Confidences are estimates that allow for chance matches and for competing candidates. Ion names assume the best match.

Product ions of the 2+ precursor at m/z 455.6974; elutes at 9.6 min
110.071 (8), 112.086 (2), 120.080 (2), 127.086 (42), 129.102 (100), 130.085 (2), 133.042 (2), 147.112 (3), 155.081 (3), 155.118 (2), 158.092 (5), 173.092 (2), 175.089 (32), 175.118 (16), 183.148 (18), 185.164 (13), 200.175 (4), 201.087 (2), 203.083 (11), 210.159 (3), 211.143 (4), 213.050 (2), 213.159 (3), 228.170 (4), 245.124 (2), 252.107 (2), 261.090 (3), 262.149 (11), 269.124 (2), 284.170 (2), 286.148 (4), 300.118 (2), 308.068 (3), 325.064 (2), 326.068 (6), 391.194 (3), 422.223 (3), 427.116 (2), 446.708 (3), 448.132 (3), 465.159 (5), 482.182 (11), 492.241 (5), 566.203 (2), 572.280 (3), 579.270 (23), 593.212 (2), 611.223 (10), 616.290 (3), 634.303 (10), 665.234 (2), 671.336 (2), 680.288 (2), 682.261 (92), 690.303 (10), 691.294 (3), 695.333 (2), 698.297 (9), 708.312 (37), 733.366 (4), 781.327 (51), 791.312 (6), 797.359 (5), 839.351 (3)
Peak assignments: 175.118 y1 +R, 262.149 y2 +S, 391.194 y3 +E, 492.241 y4 +T, 579.270 y5 +S, 708.312 y6 +E, 839.351 y7 +M, 203.083 b2 +AM, 158.092 y1-NH3, 245.124 y2-NH3, 690.303 y6-H2O, 175.089 a2, 112.086 imm(R-NH3)
Best hit: AMESTESR
Confidence: 99%
Lower-ranked matches: nothing close
Modified residues: none
Elemental formula: C34H59N11O16S
Matched intensity: 25%
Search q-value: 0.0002
Species: Homo sapiens
Observed mass: 909.380 Da
Stretches of unproven order: none

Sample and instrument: This sample is of Homo sapiens origin. The sample: strain: A549; material: cell lysate immunoprecipitate; extract: anti-FLAG immunoprecipitation. Protease used: trypsin. Acquisition details: instrument Orbitrap Exploris 480, fragmentation HCD.